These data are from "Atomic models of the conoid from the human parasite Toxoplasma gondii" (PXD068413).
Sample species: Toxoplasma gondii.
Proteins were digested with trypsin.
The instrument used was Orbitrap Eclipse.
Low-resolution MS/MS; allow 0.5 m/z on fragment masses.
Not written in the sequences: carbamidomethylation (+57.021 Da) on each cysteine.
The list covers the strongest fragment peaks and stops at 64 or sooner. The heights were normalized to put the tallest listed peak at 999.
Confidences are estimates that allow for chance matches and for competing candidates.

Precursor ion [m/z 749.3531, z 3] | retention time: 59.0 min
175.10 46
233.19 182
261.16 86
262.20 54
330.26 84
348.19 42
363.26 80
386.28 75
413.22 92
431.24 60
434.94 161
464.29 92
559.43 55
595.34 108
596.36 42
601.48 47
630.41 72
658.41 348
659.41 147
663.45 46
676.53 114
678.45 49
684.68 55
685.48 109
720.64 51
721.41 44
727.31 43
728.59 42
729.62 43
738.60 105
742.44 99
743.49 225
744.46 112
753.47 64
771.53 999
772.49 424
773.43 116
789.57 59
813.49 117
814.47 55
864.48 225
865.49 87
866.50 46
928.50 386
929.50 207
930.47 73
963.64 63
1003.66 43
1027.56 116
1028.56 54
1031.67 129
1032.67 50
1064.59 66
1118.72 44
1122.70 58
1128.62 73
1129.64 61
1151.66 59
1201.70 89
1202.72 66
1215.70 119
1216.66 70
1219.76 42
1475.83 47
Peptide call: RDETGVLPYSTVDAM(+15.99)MTTSR, 85%; or RDETGVLPYSTVDAMM(+15.99)TTSR, 10%
These differ only in where the modification sits.
Formula: C92H152N26O35S2 | Precursor error: +0.9 ppm | Intensity explained: 65% | Backbone bonds with an ion: 14 of 19 | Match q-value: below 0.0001 | Source protein: Cytochrome p450 superfamily protein (TGME49_315770, S8EQL7) | Residues: 260-279 | Precursor neutral mass: 2245.037 Da
Marked peaks, assuming the first: 175.10 [y1], 363.26 [y3], 386.28 [b7^2], 434.94 [b8^2], 464.29 [y4], 559.43 [b5], 595.34 [y5], 596.36 [y5 iso1], 601.48 [b11-H2O^2], 630.41 [a6], 658.41 [b6], 659.41 [b6 iso1], 729.62 [y13-H2O^2], 738.60 [y13^2], 742.44 [y6], 771.53 [b7], 772.49 [b7 iso1], 813.49 [y7], 814.47 [y7 iso1], 928.50 [y8], 929.50 [y8 iso1], 1003.66 [a9], 1027.56 [y9], 1028.56 [y9 iso1], 1031.67 [b9], 1032.67 [b9 iso1], 1118.72 [b10], 1128.62 [y10], 1129.64 [y10 iso1], 1201.70 [b11-H2O], 1215.70 [y11], 1216.66 [y11 iso1], 1219.76 [b11], 1475.83 [y13]